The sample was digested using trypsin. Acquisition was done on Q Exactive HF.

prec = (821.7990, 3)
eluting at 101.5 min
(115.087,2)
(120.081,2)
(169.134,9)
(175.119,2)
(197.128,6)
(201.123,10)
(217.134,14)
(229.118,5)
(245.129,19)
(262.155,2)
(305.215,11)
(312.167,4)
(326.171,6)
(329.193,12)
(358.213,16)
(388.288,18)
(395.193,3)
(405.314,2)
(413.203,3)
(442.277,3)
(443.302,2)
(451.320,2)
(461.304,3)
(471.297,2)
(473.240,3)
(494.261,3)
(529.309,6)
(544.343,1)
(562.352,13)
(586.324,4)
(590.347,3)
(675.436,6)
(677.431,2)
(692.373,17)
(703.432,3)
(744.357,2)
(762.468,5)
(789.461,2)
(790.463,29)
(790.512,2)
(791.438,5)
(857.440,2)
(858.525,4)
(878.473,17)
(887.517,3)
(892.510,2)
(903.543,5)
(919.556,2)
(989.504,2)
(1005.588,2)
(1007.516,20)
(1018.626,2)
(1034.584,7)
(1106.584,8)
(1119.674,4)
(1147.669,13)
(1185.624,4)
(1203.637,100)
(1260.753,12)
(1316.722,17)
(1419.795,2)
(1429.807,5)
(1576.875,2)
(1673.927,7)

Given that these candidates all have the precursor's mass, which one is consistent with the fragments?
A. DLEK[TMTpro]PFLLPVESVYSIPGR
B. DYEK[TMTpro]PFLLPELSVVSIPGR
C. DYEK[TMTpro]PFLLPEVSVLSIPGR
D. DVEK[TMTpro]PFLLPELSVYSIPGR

A (DLEK[TMTpro]PFLLPVESVYSIPGR). The b and y ions that match come to 20 for A, 4 for B, 4 for C and 7 for D.

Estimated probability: 99%
Ions assigned: 175.119 -> y1, 329.193 -> y3, 442.277 -> y4, 529.309 -> y5, 692.373 -> y6, 791.438 -> y7, 878.473 -> y8, 1007.516 -> y9, 1106.584 -> y10, 1203.637 -> y11, 1316.722 -> y12, 1429.807 -> y13, 1576.875 -> y14, 1673.927 -> y15, 229.118 -> b2, 790.463 -> b4, 887.517 -> b5, 1034.584 -> b6, 1147.669 -> b7, 1260.753 -> b8, 312.167 -> y3-NH3, 989.504 -> y9-H2O, 1185.624 -> y11-H2O, 201.123 -> a2, 762.468 -> a4, 1119.674 -> a7, 169.134 -> int PV-CO, 197.128 -> int PV, 217.134 -> int PF-CO, 245.129 -> int PF, 326.171 -> int PVE, 358.213 -> int PFL, 413.203 -> int PVES, 471.297 -> int PFLL, 544.343 -> int EK[TMTpro]-H2O, 562.352 -> int EK[TMTpro], 675.436 -> int LEK[TMTpro], 677.431 -> int K[TMTpro]PF, 790.512 -> int K[TMTpro]PFL, 120.081 -> imm(F), 305.215 -> whole tag